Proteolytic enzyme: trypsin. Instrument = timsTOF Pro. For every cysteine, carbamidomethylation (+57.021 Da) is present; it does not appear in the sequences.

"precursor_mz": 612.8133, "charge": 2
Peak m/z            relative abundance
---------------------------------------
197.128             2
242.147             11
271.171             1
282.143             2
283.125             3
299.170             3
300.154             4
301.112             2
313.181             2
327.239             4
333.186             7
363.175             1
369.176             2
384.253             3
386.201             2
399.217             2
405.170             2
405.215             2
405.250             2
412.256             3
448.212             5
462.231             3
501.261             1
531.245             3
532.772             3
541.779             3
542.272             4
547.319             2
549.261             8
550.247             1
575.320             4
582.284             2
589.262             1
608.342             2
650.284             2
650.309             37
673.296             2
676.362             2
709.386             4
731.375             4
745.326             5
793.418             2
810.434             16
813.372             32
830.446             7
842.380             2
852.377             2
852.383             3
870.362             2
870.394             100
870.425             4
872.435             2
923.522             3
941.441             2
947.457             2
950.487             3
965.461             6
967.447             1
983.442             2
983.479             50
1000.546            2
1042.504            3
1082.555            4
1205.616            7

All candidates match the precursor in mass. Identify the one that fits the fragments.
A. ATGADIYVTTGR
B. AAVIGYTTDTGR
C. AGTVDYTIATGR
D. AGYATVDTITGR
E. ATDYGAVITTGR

Result: B, AAVIGYTTDTGR.

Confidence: 99%
Peak assignments:
b3+ 242.15
y3+ 333.19
b5+ 412.26
y4+ 448.21
y5-H2O+ 531.25
y10-H2O++ 532.77
y10++ 541.78
a6+ 547.32
y5+ 549.26
b6+ 575.32
y6+ 650.31
b7+ 676.36
y7+ 813.37
y8-H2O+ 852.38
y8+ 870.39
y9-H2O+ 965.46
y9+ 983.48
y10+ 1082.56